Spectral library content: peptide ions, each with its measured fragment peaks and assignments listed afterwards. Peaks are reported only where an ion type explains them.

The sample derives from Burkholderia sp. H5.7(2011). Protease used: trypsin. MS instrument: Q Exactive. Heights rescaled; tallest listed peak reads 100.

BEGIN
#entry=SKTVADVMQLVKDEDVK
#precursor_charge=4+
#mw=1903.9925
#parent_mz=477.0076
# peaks
[147.113,32] [y1]
[216.134,15] [b2]
[228.172,10] [y2-H2O]
[229.155,100] [y2-NH3]
[245.129,15] [y6+++]
[246.182,60] [y2]
[299.174,15] [b3-H2O]
[373.190,9] [int. MQL]
[398.240,9] [b4-H2O]
[416.251,17] [b4]
[473.267,9] [y8++]
[488.200,10] [int. KDED]
[490.254,12] [y4]
[528.294,11] [y9-H2O++]
[528.784,20] [y9-NH3++]
[584.307,9] [b6-H2O]
[587.269,16] [y5-H2O]
[602.315,34] [b6]
[605.278,13] [y5]
[701.377,14] [b7]
[733.373,25] [y6]
[832.442,24] [y7]
[945.530,17] [y8]
END
Confidence in the match: very high, 99%

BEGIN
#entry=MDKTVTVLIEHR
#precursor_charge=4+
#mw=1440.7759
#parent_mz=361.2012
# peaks
[102.055,9] [Imm-E]
[104.053,68] [Imm-M]
[110.072,11] [Imm-H]
[156.592,7] [y2++]
[158.092,6] [y1-NH3]
[173.128,80] [int. TV-CO]
[175.119,60] [y1]
[183.112,5] [int. TV-H2O]
[185.164,17] [int. VL-CO]
[199.180,23] [int. LI-CO]
[201.123,38] [int. TV]
[213.159,7] [int. VL]
[227.175,6] [int. LI]
[244.129,11] [int. DK]
[267.109,5] [int. EH]
[277.656,16] [y4++]
[294.167,6] [y2-H2O]
[312.177,85] [y2]
[327.165,9] [int. DKT-H2O]
[334.197,26] [y5++]
[345.176,6] [int. DKT]
[383.732,7] [y6++]
[423.210,14] [y3-H2O]
[424.198,6] [y3-NH3]
[441.220,82] [y3]
[476.216,7] [b4]
[554.303,100] [y4]
[667.388,79] [y5]
[766.451,6] [y6]
[867.499,10] [y7]
END
Confidence in the match: very high, 99%

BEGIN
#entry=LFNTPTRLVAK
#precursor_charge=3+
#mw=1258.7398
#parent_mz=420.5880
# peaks
[120.081,100] [Imm-F]
[129.102,26] [y1-H2O]
[130.087,17] [y1-NH3]
[147.113,24] [y1]
[188.103,19] [int. NT-CO]
[200.140,6] [y2-H2O]
[216.098,11] [int. NT]
[218.150,19] [y2]
[233.165,53] [a2]
[261.160,8] [b2]
[262.119,18] [int. FN]
[363.166,4] [int. FNT]
[392.756,32] [y7++]
[434.275,6] [y8-H2O++]
[443.280,17] [y8++]
[491.300,14] [y9-H2O++]
[491.790,14] [y9-NH3++]
[500.301,23] [y9++]
[564.830,7] [y10-H2O++]
[565.324,8] [y10-NH3++]
[573.836,27] [y10++]
[638.400,9] [int. PTRLVA]
[687.448,4] [y6]
[767.479,4] [y7-NH3]
[784.504,74] [y7]
[885.554,10] [y8]
END
Confidence in the match: very high, 99%

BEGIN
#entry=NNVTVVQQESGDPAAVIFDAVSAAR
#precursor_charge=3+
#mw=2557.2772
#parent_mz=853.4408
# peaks
[228.135,9] [int. VQ]
[229.094,25] [b2]
[240.134,21] [int. PAA]
[317.193,5] [y3]
[328.162,26] [b3]
[339.203,14] [int. PAAV]
[404.226,21] [y4]
[411.201,18] [b4-H2O]
[429.208,10] [b4]
[503.295,18] [y5]
[510.267,29] [b5-H2O]
[516.279,5] [y10-NH3++]
[528.279,13] [b5]
[574.331,32] [y6]
[609.334,9] [b6-H2O]
[610.319,12] [b6-NH3]
[627.343,16] [b6]
[644.353,5] [y13++]
[689.361,38] [y7]
[815.424,5] [y24+++]
[836.428,100] [y8]
[883.459,11] [b8]
[949.511,71] [y9]
[1012.504,4] [b9]
[1048.576,36] [y10]
[1082.522,5] [b10-NH3]
[1119.614,24] [y11]
[1271.586,17] [b12]
[1287.708,23] [y13]
END
Confidence in the match: very high, 99%

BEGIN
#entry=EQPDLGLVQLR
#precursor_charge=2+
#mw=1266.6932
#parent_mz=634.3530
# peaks
[101.071,5] [Imm-Q]
[102.055,24] [a1]
[175.118,16] [y1]
[185.091,5] [int. PD-CO]
[213.086,54] [int. PD]
[240.097,41] [b2-H2O]
[241.080,16] [b2-NH3]
[258.107,25] [b2]
[326.169,12] [int. PDL]
[383.192,6] [int. PDLG]
[416.261,14] [y3]
[496.276,5] [int. PDLGL]
[505.801,18] [y9++]
[515.326,22] [y4]
[628.409,5] [y5]
[685.435,64] [y6]
[798.524,44] [y7]
[913.549,30] [y8]
[1010.596,100] [y9]
END
Confidence in the match: very high, 99%

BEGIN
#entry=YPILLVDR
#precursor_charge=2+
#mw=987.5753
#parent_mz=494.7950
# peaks
[70.066,89] [Imm-P]
[72.081,42] [Imm-V]
[86.097,100] [Imm-L/I]
[129.112,5] [Imm-R]
[136.076,45] [Imm-Y]
[175.120,35] [y1]
[183.149,40] [int. PI-CO]
[199.180,6] [int. IL-CO]
[211.144,24] [int. PI]
[227.177,3] [int. IL]
[233.128,15] [a2]
[261.122,16] [b2]
[324.226,10] [int. PIL]
[389.213,10] [y3]
[413.261,26] [y7++]
[502.296,22] [y4]
[615.381,64] [y5]
[728.469,48] [y6]
[825.517,21] [y7]
END
Confidence in the match: very high, 99%